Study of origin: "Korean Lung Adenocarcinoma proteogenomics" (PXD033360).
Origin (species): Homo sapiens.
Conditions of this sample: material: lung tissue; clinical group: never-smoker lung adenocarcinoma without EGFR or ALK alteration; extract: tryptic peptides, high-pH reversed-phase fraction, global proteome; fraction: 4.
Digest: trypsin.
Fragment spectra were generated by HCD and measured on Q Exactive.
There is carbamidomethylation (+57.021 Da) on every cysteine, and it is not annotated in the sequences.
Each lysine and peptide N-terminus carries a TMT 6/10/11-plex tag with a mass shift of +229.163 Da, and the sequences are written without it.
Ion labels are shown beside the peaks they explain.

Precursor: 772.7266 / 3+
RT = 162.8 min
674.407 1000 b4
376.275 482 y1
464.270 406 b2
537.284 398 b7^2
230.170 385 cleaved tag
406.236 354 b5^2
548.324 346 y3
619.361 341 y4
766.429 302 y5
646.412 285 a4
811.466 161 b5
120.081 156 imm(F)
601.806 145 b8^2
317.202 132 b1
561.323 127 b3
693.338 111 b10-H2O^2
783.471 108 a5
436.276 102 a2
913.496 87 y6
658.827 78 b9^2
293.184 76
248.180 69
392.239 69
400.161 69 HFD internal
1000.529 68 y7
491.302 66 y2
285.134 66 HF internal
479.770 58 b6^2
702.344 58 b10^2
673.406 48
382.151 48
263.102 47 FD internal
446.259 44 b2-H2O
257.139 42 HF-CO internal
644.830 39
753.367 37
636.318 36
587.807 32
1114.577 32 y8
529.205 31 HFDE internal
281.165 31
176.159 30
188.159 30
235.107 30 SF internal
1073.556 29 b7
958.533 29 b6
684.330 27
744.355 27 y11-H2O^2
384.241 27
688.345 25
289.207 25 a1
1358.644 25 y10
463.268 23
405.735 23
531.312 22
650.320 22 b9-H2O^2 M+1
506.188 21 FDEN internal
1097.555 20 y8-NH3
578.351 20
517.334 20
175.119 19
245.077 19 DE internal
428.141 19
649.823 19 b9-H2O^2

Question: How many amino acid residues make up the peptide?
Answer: Residues: 16.

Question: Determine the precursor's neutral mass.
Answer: It comes to 2315.158 Da, via (m/z − 1.00728) × 3.

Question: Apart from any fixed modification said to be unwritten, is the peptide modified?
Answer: Nope.

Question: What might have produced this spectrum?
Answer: SFPLHFDENSFFAGDK
Est. probability: 99%

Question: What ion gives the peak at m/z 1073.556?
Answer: Ion: b7. m/z: 1073.556. Corresponds to the first 7 residues (SFPLHFD), charge 1+.